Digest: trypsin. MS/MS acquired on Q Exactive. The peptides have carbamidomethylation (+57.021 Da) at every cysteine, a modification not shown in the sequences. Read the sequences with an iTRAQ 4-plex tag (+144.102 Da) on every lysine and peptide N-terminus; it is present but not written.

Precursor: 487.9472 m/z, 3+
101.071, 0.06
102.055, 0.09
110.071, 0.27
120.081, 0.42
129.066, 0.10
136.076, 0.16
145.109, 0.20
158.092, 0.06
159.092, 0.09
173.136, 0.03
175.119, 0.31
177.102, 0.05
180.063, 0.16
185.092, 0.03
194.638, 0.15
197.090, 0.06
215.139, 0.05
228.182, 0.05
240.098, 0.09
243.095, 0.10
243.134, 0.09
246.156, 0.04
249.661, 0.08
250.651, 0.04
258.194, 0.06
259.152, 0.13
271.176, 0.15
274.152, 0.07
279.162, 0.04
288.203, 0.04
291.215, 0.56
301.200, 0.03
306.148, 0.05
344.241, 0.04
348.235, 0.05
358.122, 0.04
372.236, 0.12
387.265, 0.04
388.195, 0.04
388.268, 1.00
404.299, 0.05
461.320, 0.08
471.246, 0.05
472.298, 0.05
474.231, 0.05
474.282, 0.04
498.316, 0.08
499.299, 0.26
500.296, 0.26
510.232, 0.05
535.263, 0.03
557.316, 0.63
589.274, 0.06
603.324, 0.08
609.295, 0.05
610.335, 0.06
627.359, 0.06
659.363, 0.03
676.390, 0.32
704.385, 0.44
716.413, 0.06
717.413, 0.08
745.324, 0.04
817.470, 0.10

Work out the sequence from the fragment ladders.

The neutral mass is 1460.820 Da for the 3+ precursor at m/z 487.9472.

We read the b series from the N-terminus, starting from a proton (1.007):
b1 259.152: +258.145 = N with the terminal +144.10
b2 372.236: +113.084 = L/I
b3 500.296: +128.060 = Q
b4 557.316: +57.020 = G
b5 704.385: +147.069 = F
b6 817.470: +113.085 = L/I
Subtracting water and the last b ion from MH+: 626.35 = unidentified residues

From these steps alone: NLQGFL<626.35>. Each L may be isoleucine.

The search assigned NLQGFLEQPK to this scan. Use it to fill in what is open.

626.35: EQPK[+144.1021], 626.351 by calculation
Its calculated mass is 1460.823 Da, and the precursor gives 1460.820.

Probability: 99%
What each peak is: immonium Q 101.071, immonium E 102.055, immonium F 120.081, tag ion 145.109, y2++ 194.638, internal LE-CO 215.139, internal LE 243.134, b1 259.152, y1 291.215, a2 344.241, b2 372.236, y2 388.268, a3 472.298, y3-H2O 498.316, y3-NH3 499.299, b3 500.296, b4 557.316, y4-H2O 627.359, a5 676.390, b5 704.385, b6 817.470